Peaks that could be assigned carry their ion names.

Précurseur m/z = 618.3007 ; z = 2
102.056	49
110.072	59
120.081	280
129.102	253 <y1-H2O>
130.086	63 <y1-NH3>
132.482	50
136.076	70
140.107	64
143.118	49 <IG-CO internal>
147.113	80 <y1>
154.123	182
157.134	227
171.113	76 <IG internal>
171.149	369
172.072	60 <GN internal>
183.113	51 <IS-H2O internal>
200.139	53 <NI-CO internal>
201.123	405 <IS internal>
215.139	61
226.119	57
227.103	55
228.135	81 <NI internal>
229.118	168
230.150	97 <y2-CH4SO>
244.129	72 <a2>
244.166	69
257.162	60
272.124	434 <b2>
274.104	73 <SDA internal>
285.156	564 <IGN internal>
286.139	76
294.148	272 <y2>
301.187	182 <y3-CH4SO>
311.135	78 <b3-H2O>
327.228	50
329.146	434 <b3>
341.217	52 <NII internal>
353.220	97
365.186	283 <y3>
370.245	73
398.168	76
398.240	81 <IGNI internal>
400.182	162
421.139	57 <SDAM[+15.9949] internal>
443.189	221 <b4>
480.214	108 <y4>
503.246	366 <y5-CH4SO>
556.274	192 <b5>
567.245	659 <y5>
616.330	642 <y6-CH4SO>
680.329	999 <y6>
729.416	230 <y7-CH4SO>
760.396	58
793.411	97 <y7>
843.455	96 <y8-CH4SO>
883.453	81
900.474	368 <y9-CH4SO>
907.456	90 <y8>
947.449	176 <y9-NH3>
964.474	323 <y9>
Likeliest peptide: [+43.0058]-DIGNIISDAM[+15.9949]K (0.85); else another sequence or form (0.15)
PTMs: carbamylation on the N-terminus and oxidation on M10
Chemical formula: C50H86N14O20S
Calculated mass: 1234.5864 Da
Mass error: +0.4 ppm
Bond coverage: 9 of 10
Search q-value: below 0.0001
Organism: Mus musculus
Stretches of unproven order: D1-I2

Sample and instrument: Species sampled: Mus musculus. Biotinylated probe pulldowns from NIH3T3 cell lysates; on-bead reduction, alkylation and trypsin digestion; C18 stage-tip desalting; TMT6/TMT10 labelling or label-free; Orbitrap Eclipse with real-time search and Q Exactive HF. Sample details: strain: NIH3T3; material: cell lysate; extract: biotinylated 20(S)-hydroxycholesterol probe pulldown. The peptides come from proteins digested with trypsin. Tandem mass spectra were obtained by HCD.